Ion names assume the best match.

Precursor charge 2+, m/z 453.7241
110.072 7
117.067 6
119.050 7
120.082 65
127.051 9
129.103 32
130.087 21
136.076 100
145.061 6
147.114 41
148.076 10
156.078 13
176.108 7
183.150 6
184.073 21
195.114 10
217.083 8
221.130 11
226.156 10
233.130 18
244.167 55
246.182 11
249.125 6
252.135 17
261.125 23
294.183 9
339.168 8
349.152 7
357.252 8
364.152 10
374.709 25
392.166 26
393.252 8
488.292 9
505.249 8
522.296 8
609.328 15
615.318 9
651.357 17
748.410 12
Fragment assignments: {"y1 +K": 147.114, "y2 +F": 294.183, "y5 +SYA": 615.318, "b2 +SG": 145.061, "y1-H2O": 129.103, "y1-NH3": 130.087, "b2-H2O": 127.051, "a2": 117.067, "imm(F)": 120.082, "imm(Y)": 136.076}
Proposed sequence: SGFSYAFK (confidence 98%)
Mods: none; Chemical formula: C44H59N9O12; Precursor error: +5.9 ppm; Explained intensity: 43%; Backbone bonds with an ion: 4 of 7; Protein match: Uncharacterized protein (CAALFM_C205220CA, A0A1D8PHC5); Position in protein: 909-916; Taxon: Candida albicans; Measured neutral mass: 905.434 Da; Order not shown by the fragments: S1-G2, S4-A6

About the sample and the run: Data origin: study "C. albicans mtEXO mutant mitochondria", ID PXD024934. Sample: Candida albicans. Conditions of this sample: material: isolated mitochondria; extract: FASP trypsin digest. Proteolysis: trypsin. Fragmentation was carried out by HCD, with LTQ Orbitrap Elite as the instrument.